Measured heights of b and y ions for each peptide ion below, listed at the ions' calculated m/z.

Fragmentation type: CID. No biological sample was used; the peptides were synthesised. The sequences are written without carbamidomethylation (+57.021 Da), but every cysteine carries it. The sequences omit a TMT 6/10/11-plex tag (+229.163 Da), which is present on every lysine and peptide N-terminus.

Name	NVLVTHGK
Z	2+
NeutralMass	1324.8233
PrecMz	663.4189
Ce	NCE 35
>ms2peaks
(336.206,0.020) [y4^2+]
(344.213,0.430) [b1]
(376.276,0.210) [y1]
(385.740,0.020) [y5^2+]
(433.297,0.760) [y2]
(442.282,0.070) [y6^2+]
(443.282,0.590) [b2]
(447.274,0.010) [b6^2+]
(475.785,0.030) [b7^2+]
(491.816,0.030) [y7^2+]
(556.366,1.000) [b3]
(570.356,0.620) [y3]
(671.404,0.700) [y4]
(756.482,0.420) [b5]
(770.472,0.630) [y5]
(883.556,0.640) [y6]
(893.541,0.180) [b6]
(950.562,0.100) [b7]
(982.625,0.210) [y7]
$$$$

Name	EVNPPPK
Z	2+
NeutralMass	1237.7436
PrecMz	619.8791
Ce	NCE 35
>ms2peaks
(334.221,0.020) [y4^2+]
(359.213,0.310) [b1]
(376.276,0.180) [y1]
(458.281,0.300) [b2]
(473.328,0.230) [y2]
(570.381,0.340) [y3]
(572.324,1.000) [b3]
(667.434,0.990) [y4]
(669.377,0.160) [b4]
(766.430,0.010) [b5]
(781.477,0.200) [y5]
(863.482,0.020) [b6]
(880.545,0.110) [y6]
$$$$

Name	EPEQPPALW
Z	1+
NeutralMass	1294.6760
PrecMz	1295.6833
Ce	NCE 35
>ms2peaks
(456.266,0.010) [b2]
(486.271,0.020) [y4]
(583.324,0.620) [y5]
(585.308,0.220) [b3]
(711.382,0.040) [y6]
(713.367,0.930) [b4]
(810.419,0.110) [b5]
(907.472,0.020) [b6]
(937.478,0.490) [y8]
(978.509,0.290) [b7]
(1091.593,1.000) [b8]
$$$$

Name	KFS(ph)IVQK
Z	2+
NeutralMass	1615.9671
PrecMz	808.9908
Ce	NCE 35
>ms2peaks
(376.276,0.540) [y1]
(442.246,0.010) [y5^2+]
(504.334,0.540) [y2]
(587.428,0.820) [b1]
(603.403,0.610) [y3]
(621.357,0.450) [b6^2+]
(716.487,1.000) [y4]
(734.497,0.540) [b2]
(883.485,0.200) [y5]
(901.495,0.020) [b3]
(1014.579,0.060) [b4]
(1030.554,0.140) [y6]
(1113.647,0.370) [b5]
(1241.706,0.340) [b6]
$$$$

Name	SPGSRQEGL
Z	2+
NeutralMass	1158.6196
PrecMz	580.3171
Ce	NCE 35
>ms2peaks
(189.123,0.010) [y2]
(317.202,0.380) [b1]
(318.166,0.050) [y3]
(357.708,0.180) [b5^2+]
(421.738,0.080) [b6^2+]
(422.220,0.070) [y8^2+]
(446.225,0.030) [y4]
(471.276,0.070) [b3]
(486.259,1.000) [b7^2+]
(514.770,0.160) [b8^2+]
(558.308,0.120) [b4]
(689.358,0.010) [y6]
(714.410,0.070) [b5]
(746.379,0.020) [y7]
(843.432,0.700) [y8]
$$$$

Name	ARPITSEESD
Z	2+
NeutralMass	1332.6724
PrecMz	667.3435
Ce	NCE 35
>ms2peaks
(221.077,0.050) [y2]
(301.207,0.030) [b1]
(384.750,0.030) [b5^2+]
(428.266,0.090) [b6^2+]
(457.308,0.070) [b2]
(479.162,0.150) [y4]
(492.787,0.400) [b7^2+]
(517.243,0.010) [y9^2+]
(554.361,0.010) [b3]
(557.309,1.000) [b8^2+]
(566.194,0.040) [y5]
(600.825,0.640) [b9^2+]
(768.493,0.040) [b5]
(855.525,0.030) [b6]
(877.379,0.070) [y8]
(984.568,0.080) [b7]
(1033.480,0.020) [y9]
(1113.610,0.100) [b8]
$$$$

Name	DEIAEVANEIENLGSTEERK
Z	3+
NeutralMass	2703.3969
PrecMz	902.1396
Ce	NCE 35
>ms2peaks
(266.692,0.081) [y2^2+]
(331.213,0.194) [y3^2+]
(345.197,0.355) [b1]
(376.276,0.597) [y1]
(446.258,0.210) [y5^2+]
(474.240,0.613) [b2]
(489.775,0.065) [y6^2+]
(518.285,0.210) [y7^2+]
(532.377,0.113) [y2]
(574.827,0.306) [y8^2+]
(587.324,0.387) [b3]
(631.849,0.855) [y9^2+]
(658.361,0.468) [b4]
(661.419,0.097) [y3]
(696.370,0.161) [y10^2+]
(752.912,0.484) [y11^2+]
(787.404,1.000) [b5]
(790.462,0.145) [y4]
(817.433,0.210) [y12^2+]
(874.455,0.855) [y13^2+]
(886.472,0.758) [b6]
(891.510,0.081) [y5]
(957.509,0.436) [b7]
(959.508,0.306) [y15^2+]
(978.542,0.194) [y6]
(1024.029,0.306) [y16^2+]
(1035.563,0.500) [y7]
(1059.547,0.791) [y17^2+]
(1071.552,0.177) [b8]
(1116.089,0.452) [y18^2+]
(1148.647,0.177) [y8]
(1165.072,0.242) [b19^2+]
(1180.611,0.581) [y19^2+]
(1200.595,0.306) [b9]
(1262.690,0.194) [y9]
(1313.679,0.113) [b10]
(1391.733,0.161) [y10]
(1442.721,0.210) [b11]
(1504.817,0.081) [y11]
(1556.764,0.048) [b12]
(1669.848,0.048) [b13]
(1747.902,0.016) [y13]
(1818.939,0.032) [y14]
$$$$

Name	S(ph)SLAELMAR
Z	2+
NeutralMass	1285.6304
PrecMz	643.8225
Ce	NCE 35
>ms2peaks
(246.156,0.080) [y2]
(310.165,0.010) [y5^2+]
(345.684,0.100) [y6^2+]
(377.197,0.280) [y3]
(397.169,0.330) [b1]
(402.226,0.060) [y7^2+]
(445.742,0.070) [y8^2+]
(484.201,0.030) [b2]
(490.281,1.000) [y4]
(597.285,0.450) [b3]
(619.323,0.540) [y5]
(668.322,0.250) [b4]
(690.360,0.460) [y6]
(797.364,0.650) [b5]
(803.444,0.240) [y7]
(890.476,0.660) [y8]
(910.448,0.350) [b6]
(1041.489,0.250) [b7]
(1112.526,0.280) [b8]
$$$$

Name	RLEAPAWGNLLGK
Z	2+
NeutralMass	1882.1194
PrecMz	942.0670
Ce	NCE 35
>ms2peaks
(376.276,0.200) [y1]
(386.271,0.290) [b1]
(433.297,0.450) [y2]
(434.266,0.040) [b6^2+]
(499.355,0.160) [b2]
(527.306,0.040) [b7^2+]
(544.327,0.030) [y8^2+]
(546.381,0.260) [y3]
(555.817,0.010) [b8^2+]
(592.853,0.060) [y9^2+]
(612.838,0.140) [b9^2+]
(628.398,0.750) [b3]
(659.465,0.250) [y4]
(669.380,0.150) [b10^2+]
(699.435,0.540) [b4]
(725.922,0.040) [b11^2+]
(749.435,0.020) [y12^2+]
(754.433,0.030) [b12^2+]
(773.508,0.090) [y5]
(796.488,0.040) [b5]
(830.530,0.620) [y6]
(867.525,0.290) [b6]
(1016.609,0.290) [y7]
(1053.604,0.310) [b7]
(1087.646,0.080) [y8]
(1110.626,0.120) [b8]
(1184.699,0.860) [y9]
(1224.669,0.130) [b9]
(1255.736,1.000) [y10]
(1337.753,0.200) [b10]
(1384.779,0.120) [y11]
(1450.837,0.480) [b11]
(1497.863,0.330) [y12]
(1507.858,0.270) [b12]
$$$$

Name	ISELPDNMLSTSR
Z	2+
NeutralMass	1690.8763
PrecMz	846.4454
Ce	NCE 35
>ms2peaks
(343.254,0.190) [b1]
(363.199,0.020) [y3]
(430.286,0.130) [b2]
(450.231,0.040) [y4]
(559.329,0.570) [b3]
(563.315,0.060) [y5]
(567.285,0.010) [y10^2+]
(672.413,0.500) [b4]
(675.322,0.060) [y12^2+]
(694.355,0.050) [y6]
(769.466,0.080) [b5]
(808.398,1.000) [y7]
(884.493,0.600) [b6]
(923.425,0.040) [y8]
(998.536,0.100) [b7]
(1020.478,0.710) [y9]
(1129.576,0.090) [b8]
(1133.562,0.290) [y10]
(1242.660,0.110) [b9]
(1262.604,0.080) [y11]
(1329.692,0.030) [b10]
(1349.637,0.530) [y12]
(1430.740,0.020) [b11]
(1517.772,0.060) [b12]
$$$$